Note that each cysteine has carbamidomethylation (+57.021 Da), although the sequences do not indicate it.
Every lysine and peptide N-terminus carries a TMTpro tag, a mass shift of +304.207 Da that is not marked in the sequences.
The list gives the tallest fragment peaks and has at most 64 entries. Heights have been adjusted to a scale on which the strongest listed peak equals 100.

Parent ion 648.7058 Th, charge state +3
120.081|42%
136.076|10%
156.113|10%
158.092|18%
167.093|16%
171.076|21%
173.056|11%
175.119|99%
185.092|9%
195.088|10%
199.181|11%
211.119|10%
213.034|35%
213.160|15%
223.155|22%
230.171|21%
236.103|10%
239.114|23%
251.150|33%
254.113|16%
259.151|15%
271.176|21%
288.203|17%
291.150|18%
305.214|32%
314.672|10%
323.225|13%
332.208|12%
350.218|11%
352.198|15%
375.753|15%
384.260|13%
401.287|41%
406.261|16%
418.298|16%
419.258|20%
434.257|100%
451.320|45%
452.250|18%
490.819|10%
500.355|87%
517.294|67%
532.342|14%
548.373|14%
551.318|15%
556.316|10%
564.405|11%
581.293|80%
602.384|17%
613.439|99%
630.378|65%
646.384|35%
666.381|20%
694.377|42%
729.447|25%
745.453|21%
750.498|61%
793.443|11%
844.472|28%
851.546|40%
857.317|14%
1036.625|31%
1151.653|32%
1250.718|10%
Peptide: EM[Oxidation]LVDGQTHLVLIR
Estimated confidence: very likely, 90%
Competing matches: none in contention
Formula: C79[13C]7H147N21[15N]2O25S
Error: +6.2 ppm
Share of listed intensity explained: 69%
Backbone bonds with an ion: 12 of 13
Organism: Rattus norvegicus
Observed mass: 1943.096 Da
Order not shown by the fragments: G6-Q7
Ion assignments:
175.119,y1
288.203,y2
401.287,y3
500.355,y4
613.439,y5
750.498,y6
375.753,y6++
851.546,y7
1036.625,y9
1151.653,y10
1250.718,y11
434.257,b1
581.293,b2
694.377,b3
793.443,b4
158.092,y1-NH3
271.176,y2-NH3
384.260,y3-NH3
517.294,b2-CH4SO
630.378,b3-CH4SO
729.447,b4-CH4SO
844.472,b5-CH4SO
406.261,a1
666.381,a3
173.056,int. DG
211.119,int. TH-CO
213.160,int. LV
223.155,int. HL-CO
239.114,int. TH
251.150,int. HL
350.218,int. HLV
352.198,int. THL
305.214,tag ion

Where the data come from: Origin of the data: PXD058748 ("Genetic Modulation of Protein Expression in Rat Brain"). The sample is from Rattus norvegicus. The sample: material: whole brain. Protease for the digest: trypsin. Precursors were fragmented using HCD; instrument: Orbitrap Fusion.